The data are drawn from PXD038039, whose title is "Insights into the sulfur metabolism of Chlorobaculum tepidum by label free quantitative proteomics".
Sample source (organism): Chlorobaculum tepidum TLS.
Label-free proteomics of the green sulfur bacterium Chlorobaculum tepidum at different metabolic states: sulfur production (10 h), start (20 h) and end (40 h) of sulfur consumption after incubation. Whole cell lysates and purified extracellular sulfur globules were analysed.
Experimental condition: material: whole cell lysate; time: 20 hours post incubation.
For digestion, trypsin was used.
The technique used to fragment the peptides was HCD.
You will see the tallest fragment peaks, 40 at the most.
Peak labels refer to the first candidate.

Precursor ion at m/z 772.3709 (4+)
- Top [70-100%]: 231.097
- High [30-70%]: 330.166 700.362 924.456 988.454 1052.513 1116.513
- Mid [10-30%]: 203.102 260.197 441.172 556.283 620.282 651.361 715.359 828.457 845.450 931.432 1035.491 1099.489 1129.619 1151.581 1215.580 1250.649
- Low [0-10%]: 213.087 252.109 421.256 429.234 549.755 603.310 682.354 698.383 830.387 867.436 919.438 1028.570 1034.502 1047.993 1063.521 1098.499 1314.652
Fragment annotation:
y2 260.197
y6 603.310
y7-H2O 682.354
b7 698.383
y7 700.362
y8 828.457
b8 845.450
y10 1028.570
y18++ 1047.993
b10 1063.521
y11 1129.619
Proposed sequence: VKGEIGNFM[+15.9949]AW[+15.9949]YDYNHTTVKPGGNDIK (25%); else VKGEIGNFM[+15.9949]AWYDYNH[+15.9949]TTVKPGGNDIK (10%)
Localization is not certain.